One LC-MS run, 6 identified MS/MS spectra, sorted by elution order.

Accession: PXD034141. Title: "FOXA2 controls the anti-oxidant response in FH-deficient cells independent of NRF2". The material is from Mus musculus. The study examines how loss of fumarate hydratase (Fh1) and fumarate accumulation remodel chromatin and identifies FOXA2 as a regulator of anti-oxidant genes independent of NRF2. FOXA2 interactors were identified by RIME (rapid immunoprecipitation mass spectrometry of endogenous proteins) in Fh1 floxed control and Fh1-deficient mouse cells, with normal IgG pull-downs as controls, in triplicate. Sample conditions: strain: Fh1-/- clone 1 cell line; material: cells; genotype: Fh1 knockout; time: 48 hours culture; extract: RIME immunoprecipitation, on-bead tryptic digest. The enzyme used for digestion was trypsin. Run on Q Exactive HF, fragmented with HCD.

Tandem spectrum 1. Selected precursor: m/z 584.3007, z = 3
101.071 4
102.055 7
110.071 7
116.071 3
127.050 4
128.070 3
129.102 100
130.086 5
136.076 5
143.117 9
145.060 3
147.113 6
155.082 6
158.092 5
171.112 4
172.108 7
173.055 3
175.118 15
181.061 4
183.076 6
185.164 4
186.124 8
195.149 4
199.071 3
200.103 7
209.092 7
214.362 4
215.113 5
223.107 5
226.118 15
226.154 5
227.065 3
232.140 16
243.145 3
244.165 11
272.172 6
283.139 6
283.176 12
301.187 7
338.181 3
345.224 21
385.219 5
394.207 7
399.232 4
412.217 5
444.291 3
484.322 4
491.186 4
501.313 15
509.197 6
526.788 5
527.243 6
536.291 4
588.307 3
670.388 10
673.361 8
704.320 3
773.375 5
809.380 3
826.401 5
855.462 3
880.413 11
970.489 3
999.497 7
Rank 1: RLEHSGTDGQGELVPR - 90%
Bonds covered: 9 of 15
Fragment matches: 175.118 y1 | 272.172 y2 | 186.124 y3(2+) | 484.322 y4 | 670.388 y6 | 855.462 y8 | 970.489 y9 | 399.232 b3 | 536.291 b4 | 158.092 y1-NH3 | 101.071 Q immonium | 102.055 E immonium | 110.071 H immonium

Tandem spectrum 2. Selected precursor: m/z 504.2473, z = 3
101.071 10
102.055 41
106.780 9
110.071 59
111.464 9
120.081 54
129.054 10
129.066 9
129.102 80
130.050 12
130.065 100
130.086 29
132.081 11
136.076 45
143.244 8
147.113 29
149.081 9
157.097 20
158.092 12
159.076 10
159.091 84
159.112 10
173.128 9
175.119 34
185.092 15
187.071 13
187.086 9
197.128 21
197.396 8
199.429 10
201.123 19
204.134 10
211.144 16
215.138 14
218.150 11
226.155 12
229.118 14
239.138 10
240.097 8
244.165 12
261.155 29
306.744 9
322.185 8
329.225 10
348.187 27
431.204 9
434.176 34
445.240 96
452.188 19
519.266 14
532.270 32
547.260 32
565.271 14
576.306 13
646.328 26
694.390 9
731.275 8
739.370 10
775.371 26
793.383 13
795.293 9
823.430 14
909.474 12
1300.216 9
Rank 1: ENAHIVEWSPSGGK - 99%
Bonds covered: 9 of 13
Fragment matches: 147.113 y1 | 204.134 y2 | 261.155 y3 | 348.187 y4 | 445.240 y5 | 532.270 y6 | 452.188 b4 | 565.271 b5 | 793.383 b7 | 129.102 y1-H2O | 130.086 y1-NH3 | 434.176 b4-H2O | 547.260 b5-H2O | 646.328 b6-H2O | 775.371 b7-H2O | 102.055 a1 | 157.097 int. SP-CO | 185.092 int. SP | 201.123 int. VE-CO | 229.118 int. VE | 322.185 int. AHI | 110.071 H immonium | 159.091 W immonium

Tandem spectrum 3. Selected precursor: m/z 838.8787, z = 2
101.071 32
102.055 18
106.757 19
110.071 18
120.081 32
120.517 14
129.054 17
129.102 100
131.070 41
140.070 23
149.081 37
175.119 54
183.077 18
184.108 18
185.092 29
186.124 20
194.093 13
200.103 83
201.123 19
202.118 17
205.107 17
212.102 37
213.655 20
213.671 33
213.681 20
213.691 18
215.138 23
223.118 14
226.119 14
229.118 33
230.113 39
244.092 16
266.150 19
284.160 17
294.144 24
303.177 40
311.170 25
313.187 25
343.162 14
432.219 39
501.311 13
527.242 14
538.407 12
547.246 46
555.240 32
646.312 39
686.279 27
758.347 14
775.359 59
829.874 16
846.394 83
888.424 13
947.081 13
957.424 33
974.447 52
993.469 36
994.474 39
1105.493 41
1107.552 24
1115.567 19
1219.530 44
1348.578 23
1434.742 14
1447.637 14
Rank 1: QTVENMQAEVDEQR - 99%
Bonds covered: 12 of 13
Fragment matches: 175.119 y1 | 303.177 y2 | 432.219 y3 | 547.246 y4 | 646.312 y5 | 775.359 y6 | 846.394 y7 | 974.447 y8 | 1105.493 y9 | 1219.530 y10 | 1348.578 y11 | 1447.637 y12 | 230.113 b2 | 957.424 y8-NH3 | 212.102 b2-H2O | 311.170 b3-H2O | 555.240 b5-NH3 | 686.279 b6-NH3 | 101.071 a1 | 202.118 a2 | 829.874 prec-H2O(2+) | 200.103 int. QA | 201.123 int. TV | 229.118 int. VE | 244.092 int. EN | 343.162 int. VEN | 102.055 E immonium

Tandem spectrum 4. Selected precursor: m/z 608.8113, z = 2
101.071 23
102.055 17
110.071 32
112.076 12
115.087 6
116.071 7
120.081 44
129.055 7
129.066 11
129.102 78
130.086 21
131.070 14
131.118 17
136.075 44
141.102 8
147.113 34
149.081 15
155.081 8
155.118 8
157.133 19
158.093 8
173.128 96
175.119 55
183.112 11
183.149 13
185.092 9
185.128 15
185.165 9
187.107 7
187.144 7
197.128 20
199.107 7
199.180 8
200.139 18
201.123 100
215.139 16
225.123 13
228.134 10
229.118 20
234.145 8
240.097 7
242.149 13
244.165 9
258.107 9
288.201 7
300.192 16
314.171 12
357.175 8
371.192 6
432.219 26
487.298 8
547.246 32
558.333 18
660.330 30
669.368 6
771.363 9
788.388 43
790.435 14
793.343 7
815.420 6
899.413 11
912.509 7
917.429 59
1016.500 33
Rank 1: SLVEQLDQER - 99%
Bonds covered: 7 of 9
Fragment matches: 175.119 y1 | 432.219 y3 | 547.246 y4 | 660.330 y5 | 788.388 y6 | 917.429 y7 | 1016.500 y8 | 201.123 b2 | 300.192 b3 | 158.093 y1-NH3 | 771.363 y6-NH3 | 899.413 y7-H2O | 183.112 b2-H2O | 173.128 a2 | 229.118 int. VE | 240.097 int. EQ-H2O | 242.149 int. QL | 258.107 int. EQ | 357.175 int. VEQ | 371.192 int. EQL | 101.071 Q immonium | 102.055 E immonium

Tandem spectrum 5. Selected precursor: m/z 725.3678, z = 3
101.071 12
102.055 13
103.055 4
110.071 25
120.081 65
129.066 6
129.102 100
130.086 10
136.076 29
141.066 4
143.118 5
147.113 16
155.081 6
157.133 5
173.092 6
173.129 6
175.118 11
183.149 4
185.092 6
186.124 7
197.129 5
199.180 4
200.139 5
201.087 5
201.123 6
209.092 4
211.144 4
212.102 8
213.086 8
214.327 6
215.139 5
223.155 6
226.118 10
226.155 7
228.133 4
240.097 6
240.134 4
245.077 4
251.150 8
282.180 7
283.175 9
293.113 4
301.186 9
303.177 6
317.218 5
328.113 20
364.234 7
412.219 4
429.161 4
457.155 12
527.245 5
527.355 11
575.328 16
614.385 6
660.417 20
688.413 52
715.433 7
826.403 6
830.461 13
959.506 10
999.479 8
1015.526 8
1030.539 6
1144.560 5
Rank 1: RVTFALPDDEAEDTSPLAVK - 99%
Bonds covered: 11 of 19
Fragment matches: 147.113 y1 | 317.218 y3 | 527.355 y5 | 614.385 y6 | 715.433 y7 | 830.461 y8 | 959.506 y9 | 1030.539 y10 | 575.328 b5 | 688.413 b6 | 1015.526 b9 | 1144.560 b10 | 129.102 y1-H2O | 130.086 y1-NH3 | 120.081 b2-NH3(2+) | 660.417 a6 | 282.180 int. ALP | 328.113 int. PDD | 457.155 int. PDDE | 102.055 E immonium

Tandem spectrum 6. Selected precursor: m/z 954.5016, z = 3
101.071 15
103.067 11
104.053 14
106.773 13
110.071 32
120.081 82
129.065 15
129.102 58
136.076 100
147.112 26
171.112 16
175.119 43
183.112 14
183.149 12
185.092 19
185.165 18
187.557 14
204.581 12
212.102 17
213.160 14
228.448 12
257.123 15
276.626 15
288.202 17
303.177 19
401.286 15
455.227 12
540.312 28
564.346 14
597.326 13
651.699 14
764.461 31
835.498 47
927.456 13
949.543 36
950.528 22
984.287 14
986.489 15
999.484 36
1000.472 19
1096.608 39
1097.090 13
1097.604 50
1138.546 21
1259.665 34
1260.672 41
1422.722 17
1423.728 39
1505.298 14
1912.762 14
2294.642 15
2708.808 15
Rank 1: LVQQAGSQADASVALYYFNASLYLLR - 99%
Bonds covered: 13 of 25
Fragment matches: 175.119 y1 | 288.202 y2 | 401.286 y3 | 564.346 y4 | 764.461 y6 | 835.498 y7 | 949.543 y8 | 1096.608 y9 | 1259.665 y10 | 1422.722 y11 | 213.160 b2 | 540.312 b5 | 597.326 b6 | 1138.546 b12-H2O | 185.165 a2 | 129.065 int. AG | 171.112 int. VA | 257.123 int. QQ | 101.071 Q immonium | 120.081 F immonium | 136.076 Y immonium | 1097.604 y9 iso1 | 1260.672 y10 iso1